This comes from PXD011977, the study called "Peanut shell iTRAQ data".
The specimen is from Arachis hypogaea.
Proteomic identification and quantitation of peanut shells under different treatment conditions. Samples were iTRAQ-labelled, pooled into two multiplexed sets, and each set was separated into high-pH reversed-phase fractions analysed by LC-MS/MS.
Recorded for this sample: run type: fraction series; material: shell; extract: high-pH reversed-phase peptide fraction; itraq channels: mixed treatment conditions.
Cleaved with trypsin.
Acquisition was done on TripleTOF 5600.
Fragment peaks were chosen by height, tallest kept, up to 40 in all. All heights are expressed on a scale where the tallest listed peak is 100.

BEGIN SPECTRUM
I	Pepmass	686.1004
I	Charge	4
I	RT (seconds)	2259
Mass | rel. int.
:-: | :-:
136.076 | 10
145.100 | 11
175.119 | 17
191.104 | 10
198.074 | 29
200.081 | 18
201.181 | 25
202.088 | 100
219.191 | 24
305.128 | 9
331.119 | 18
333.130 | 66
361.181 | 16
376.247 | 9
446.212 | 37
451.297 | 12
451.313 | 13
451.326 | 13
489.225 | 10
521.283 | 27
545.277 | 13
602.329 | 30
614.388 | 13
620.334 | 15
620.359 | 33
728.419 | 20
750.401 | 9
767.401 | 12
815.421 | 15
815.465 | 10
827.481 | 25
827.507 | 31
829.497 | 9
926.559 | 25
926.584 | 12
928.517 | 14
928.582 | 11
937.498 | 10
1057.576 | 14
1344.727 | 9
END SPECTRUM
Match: [+304.2054]-SEVFSTAADGQTSVEINVLQGER
Confidence: 90%
Close rivals: -
Elemental formula: C109[13C]7H189N32[15N]O43; Calculated mass: 2740.3822 Da; Error: -3.5 ppm; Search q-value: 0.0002
Peak labels:
  175.12 y1
  361.18 y3
  521.28 b2
  602.33 y5
  620.36 b3
  815.42 y7
  928.52 y8
  937.50 b6-H2O
  1057.58 y9
  1344.73 y12